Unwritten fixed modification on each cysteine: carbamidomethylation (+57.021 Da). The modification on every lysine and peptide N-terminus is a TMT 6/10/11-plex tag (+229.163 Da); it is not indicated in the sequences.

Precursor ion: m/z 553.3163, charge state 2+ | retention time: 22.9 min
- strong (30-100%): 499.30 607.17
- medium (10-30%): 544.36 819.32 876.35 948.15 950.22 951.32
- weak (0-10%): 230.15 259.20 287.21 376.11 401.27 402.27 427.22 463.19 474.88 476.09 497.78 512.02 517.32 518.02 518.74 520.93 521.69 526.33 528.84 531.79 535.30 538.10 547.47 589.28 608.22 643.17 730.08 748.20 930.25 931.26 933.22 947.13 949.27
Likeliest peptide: GPDGSSK
Confidence: very likely, 85%
Alternatives: something else, long shot, 15%
Formula: C41[13C]8H82N10[15N]2O16 | Error: -0.0 ppm | Intensity explained: 65% | Bond coverage: 4 of 6 | Source protein: CUGBP, Elav-like family member 5 (Celf5, A0A5F8MPH2) | Protein positions: 130-136 | Order not shown by the fragments: P2-D3, G4-S5
Fragment annotation: b3 (499.30); y4 (607.17); parent-H2O²⁺ (544.36); y6 (819.32); y4 isotope (608.22); b1 (287.21); y1 (376.11); y2 (463.19); b6 (730.08); b4-H2O (538.10)

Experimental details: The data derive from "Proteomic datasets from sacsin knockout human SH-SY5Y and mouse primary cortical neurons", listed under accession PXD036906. This sample is of Mus musculus origin. enzyme=trypsin. The fragmentation method was CID. Low-resolution MS/MS; allow 0.5 m/z on fragment masses.